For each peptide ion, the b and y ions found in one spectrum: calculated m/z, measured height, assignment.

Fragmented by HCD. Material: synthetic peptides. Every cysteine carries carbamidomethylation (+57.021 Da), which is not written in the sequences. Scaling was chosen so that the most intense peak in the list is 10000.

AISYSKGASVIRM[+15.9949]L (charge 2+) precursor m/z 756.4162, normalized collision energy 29
862.482 = 10000 "y8" / 664.356 = 8755 "y12++" / 1077.594 = 3853 "b11" / 1077.609 = 3853 "y10" / 272.160 = 3508 "b3"
185.128 = 3196 "b2" / 990.576 = 2971 "y9" / 734.423 = 2827 "y6" / 620.840 = 2632 "y11++" / 1327.704 = 2277 "y12"
539.301 = 2139 "b11++" / 539.308 = 2139 "y10++" / 805.460 = 1783 "y7" / 617.351 = 1536 "b12++" / 435.238 = 1504 "y3"
495.792 = 1461 "y9++" / 522.256 = 1444 "b5" / 720.898 = 1251 "y13++" / 778.409 = 1186 "b8" / 548.323 = 1059 "y4"
707.372 = 896 "b7" / 1240.672 = 786 "y11" / 650.351 = 752 "b6" / 690.869 = 697 "b13++" / 647.391 = 615 "y5"
964.510 = 603 "b10" / 279.137 = 415 "y2" / 865.441 = 309 "b9" / 132.102 = 154 "y1"

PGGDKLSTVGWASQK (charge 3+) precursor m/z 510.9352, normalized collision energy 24
676.341 = 10000 "y6" / 717.373 = 6270 "y14++" / 433.241 = 2267 "y4" / 619.320 = 2123 "y5" / 775.410 = 1937 "y7"
147.113 = 1577 "y1" / 688.862 = 1527 "y13++" / 428.232 = 1436 "b9++" / 756.389 = 1226 "b8" / 388.208 = 1150 "y7++"
362.203 = 1116 "y3" / 455.225 = 955 "b5" / 855.457 = 867 "b9" / 378.698 = 827 "b8++" / 876.457 = 806 "y8"
963.489 = 803 "y9" / 327.130 = 726 "b4" / 284.658 = 566 "b6++" / 328.174 = 391 "b7++" / 912.479 = 382 "b10"
438.732 = 379 "y8++" / 655.341 = 367 "b7" / 310.164 = 353 "y5++" / 338.674 = 294 "y6++" / 585.301 = 292 "b12++"
549.783 = 288 "b11++" / 456.743 = 252 "b10++" / 155.081 = 247 "b2" / 568.309 = 224 "b6" / 275.171 = 211 "y2"

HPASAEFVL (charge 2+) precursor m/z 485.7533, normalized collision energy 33
740.336 = 10000 "b7" / 235.119 = 9629 "b2" / 593.268 = 8862 "b6" / 132.102 = 7739 "y1" / 231.170 = 1849 "y2"
839.405 = 1609 "b8"

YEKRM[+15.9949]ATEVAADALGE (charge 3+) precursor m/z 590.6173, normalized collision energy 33
205.082 = 10000 "y2" / 148.060 = 6992 "y1" / 691.324 = 4600 "b12++" / 598.292 = 1770 "b10++" / 726.843 = 1365 "b13++"
562.774 = 1296 "b9++" / 633.811 = 1229 "b11++" / 293.113 = 643 "b2" / 513.240 = 614 "b8++" / 318.166 = 555 "y3"
1025.472 = 405 "b8" / 1046.500 = 311 "y11" / 783.385 = 266 "b14++" / 646.304 = 246 "y7" / 724.345 = 215 "b5"
504.230 = 209 "y5" / 795.382 = 189 "b6" / 1124.541 = 182 "b9" / 896.429 = 146 "b7" / 1195.578 = 127 "b10"
448.718 = 87 "b7++"

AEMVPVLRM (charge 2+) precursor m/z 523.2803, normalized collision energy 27
615.365 = 10000 "y5" / 332.127 = 3398 "b3" / 201.087 = 2323 "b2" / 845.474 = 1760 "y7" / 714.433 = 1096 "y6"
308.186 = 1003 "y5++" / 431.196 = 696 "b4" / 518.312 = 123 "y4" / 306.159 = 114 "y2" / 419.243 = 112 "y3"
357.720 = 110 "y6++" / 150.058 = 64 "y1" / 423.240 = 23 "y7++"

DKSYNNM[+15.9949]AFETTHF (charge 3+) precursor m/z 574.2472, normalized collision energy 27
781.352 = 10000 "y6" / 634.283 = 8242 "y5" / 435.177 = 6045 "b7++" / 852.389 = 5449 "y7" / 505.241 = 4192 "y4"
722.310 = 3792 "b6" / 303.145 = 3245 "y2" / 940.383 = 2559 "b8" / 361.659 = 2346 "b6++" / 869.346 = 1578 "b7"
404.193 = 1427 "y3" / 391.179 = 1276 "y6++" / 244.129 = 1154 "b2" / 608.267 = 1108 "b5" / 494.225 = 714 "b4"
500.216 = 567 "y8++" / 470.695 = 543 "b8++" / 557.237 = 492 "y9++" / 166.084 = 256 "b3++" / 166.086 = 256 "y1"
331.161 = 245 "b3" / 304.637 = 194 "b5++" / 999.424 = 184 "y8"

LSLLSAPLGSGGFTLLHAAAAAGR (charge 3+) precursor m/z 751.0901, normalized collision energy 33
833.955 = 10000 "y18++" / 724.385 = 2471 "y8" / 728.886 = 2435 "y16++" / 314.207 = 1661 "b3" / 869.473 = 1550 "y19++"
587.326 = 1508 "y7" / 912.989 = 1466 "y20++" / 837.469 = 1439 "y9" / 201.123 = 1406 "b2" / 516.289 = 1042 "y6"
785.428 = 972 "y17++" / 1051.601 = 853 "y11" / 1456.766 = 740 "y16" / 950.553 = 718 "y10" / 700.376 = 684 "y15++"
445.252 = 658 "y5" / 656.860 = 533 "y14++" / 1312.712 = 532 "y14" / 374.215 = 512 "y4" / 969.531 = 422 "y21++"
303.178 = 382 "y3" / 1399.744 = 317 "y15" / 232.140 = 307 "y2" / 1255.691 = 300 "y13" / 1198.669 = 260 "y12"
362.696 = 243 "y8++" / 427.292 = 224 "b4" / 175.119 = 216 "y1" / 585.361 = 206 "b6" / 628.349 = 198 "y13++"
526.304 = 154 "y11++" / 1053.594 = 145 "b12" / 514.324 = 142 "b5" / 1569.850 = 135 "y17" / 419.238 = 116 "y9++"
599.838 = 91 "y12++" / 1200.662 = 55 "b13" / 1026.073 = 53 "y22++" / 475.780 = 47 "y10++"

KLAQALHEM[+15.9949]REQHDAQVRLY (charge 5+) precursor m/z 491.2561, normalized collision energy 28
550.335 = 10000 "y4" / 678.393 = 7461 "y5" / 609.957 = 6831 "y14+++" / 592.293 = 4705 "b15+++" / 182.081 = 4597 "y1"
451.266 = 4404 "y3" / 568.614 = 4006 "b14+++" / 671.330 = 2832 "y16+++" / 521.256 = 2529 "y12+++" / 512.319 = 2280 "b5"
737.696 = 2208 "y18+++" / 749.430 = 1765 "y6" / 530.272 = 1733 "b13+++" / 564.270 = 1725 "y13+++" / 714.017 = 1675 "y17+++"
647.651 = 1224 "y15+++" / 634.979 = 1209 "b16+++" / 446.256 = 1010 "b8++" / 339.700 = 740 "y5++" / 381.735 = 677 "b7++"
375.219 = 598 "y6++" / 565.291 = 580 "y9++" / 295.165 = 457 "y2" / 625.403 = 440 "b6" / 864.457 = 420 "y7"
501.262 = 387 "y8++" / 441.282 = 346 "b4" / 275.671 = 328 "y4++" / 313.223 = 257 "b3" / 242.186 = 231 "b2"

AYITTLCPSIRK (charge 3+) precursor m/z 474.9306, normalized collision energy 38
600.383 = 10000 "y5" / 760.413 = 5483 "y6" / 873.497 = 2268 "y7" / 235.108 = 2112 "b2" / 974.545 = 1862 "y8"
147.113 = 1619 "y1" / 380.710 = 1166 "y6++" / 1075.593 = 1116 "y9" / 503.330 = 940 "y4" / 437.252 = 625 "y7++"
303.214 = 520 "y2" / 300.695 = 440 "y5++" / 487.776 = 378 "y8++" / 538.300 = 211 "y9++" / 252.169 = 207 "y4++"
416.298 = 189 "y3"

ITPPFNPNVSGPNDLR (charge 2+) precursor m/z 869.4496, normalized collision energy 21
762.384 = 10000 "y14++" / 812.908 = 220 "y15++" / 1068.543 = 216 "y10" / 670.356 = 165 "b6" / 288.203 = 130 "y2"
758.379 = 114 "y7" / 671.347 = 87 "y6" / 215.139 = 79 "b2" / 1426.707 = 76 "y13" / 1523.760 = 68 "y14"
1182.586 = 45 "y11" / 980.520 = 41 "b9" / 556.313 = 23 "b5" / 713.857 = 21 "y13++" / 614.326 = 20 "y5"
1067.552 = 19 "b10" / 175.119 = 17 "y1" / 1450.696 = 15 "b14" / 1329.655 = 15 "y12" / 857.448 = 12 "y8"
971.490 = 10 "y9" / 767.409 = 9 "b7" / 409.245 = 8 "b4" / 881.452 = 7 "b8" / 312.192 = 7 "b3"
534.775 = 6 "y10++" / 403.230 = 5 "y3" / 1563.780 = 4 "b15" / 1124.573 = 4 "b11" / 591.797 = 3 "y11++"
665.331 = 3 "y12++"

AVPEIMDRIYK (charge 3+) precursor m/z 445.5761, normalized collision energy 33
825.429 = 10000 "y6" / 938.513 = 8768 "y7" / 147.113 = 6364 "y1" / 1067.555 = 5517 "y8" / 582.808 = 5245 "y9++"
171.113 = 4620 "b2" / 469.760 = 3795 "y7++" / 694.388 = 3606 "y5" / 579.361 = 2981 "y4" / 534.281 = 2801 "y8++"
310.176 = 2350 "y2" / 413.218 = 1047 "y6++" / 290.184 = 678 "y4++" / 423.260 = 279 "y3"

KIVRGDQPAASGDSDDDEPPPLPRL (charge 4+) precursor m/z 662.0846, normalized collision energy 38
692.445 = 10000 "y6" / 595.393 = 8622 "y5" / 346.726 = 6802 "y6++" / 395.253 = 5368 "y7++" / 789.498 = 5275 "y7"
797.463 = 3105 "b7" / 385.256 = 2512 "y3" / 669.404 = 2443 "b6" / 483.280 = 1514 "b9++" / 298.200 = 1271 "y5++"
1036.590 = 1213 "b10" / 518.799 = 1193 "b10++" / 965.553 = 1157 "b9" / 132.102 = 1109 "y1" / 648.339 = 1103 "b13++"
562.315 = 786 "b11++" / 864.395 = 612 "b17++" / 498.340 = 593 "y4" / 399.235 = 575 "b7++" / 894.516 = 503 "b8"
806.882 = 493 "b16++" / 447.761 = 357 "b8++" / 242.186 = 354 "b2" / 497.356 = 318 "b4"

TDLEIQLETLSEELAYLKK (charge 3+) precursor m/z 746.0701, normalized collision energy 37
217.082 = 10000 "b2" / 1080.594 = 5635 "y9" / 459.209 = 4343 "b4" / 330.166 = 3821 "b3" / 551.355 = 3020 "y4"
275.208 = 2913 "y2" / 622.392 = 2612 "y5" / 1294.725 = 2415 "y11" / 388.292 = 2120 "y3" / 1193.678 = 2028 "y10"
1423.768 = 1948 "y12" / 735.476 = 1852 "y6" / 864.519 = 1598 "y7" / 993.562 = 1561 "y8" / 1536.852 = 1406 "y13"
147.113 = 1288 "y1" / 572.293 = 1072 "b5" / 700.351 = 622 "b6" / 597.342 = 603 "y10++" / 647.866 = 547 "y11++"
540.800 = 399 "y9++" / 813.435 = 348 "b7" / 768.930 = 334 "y13++" / 1043.526 = 307 "b9" / 712.388 = 294 "y12++"
832.959 = 188 "y14++" / 1010.564 = 160 "y17++"

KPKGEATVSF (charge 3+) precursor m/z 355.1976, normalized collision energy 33
166.086 = 10000 "y1" / 712.399 = 3474 "b7" / 253.118 = 1694 "y2" / 226.155 = 1415 "b2" / 611.351 = 1163 "b6"
811.467 = 587 "b8" / 540.314 = 564 "b5"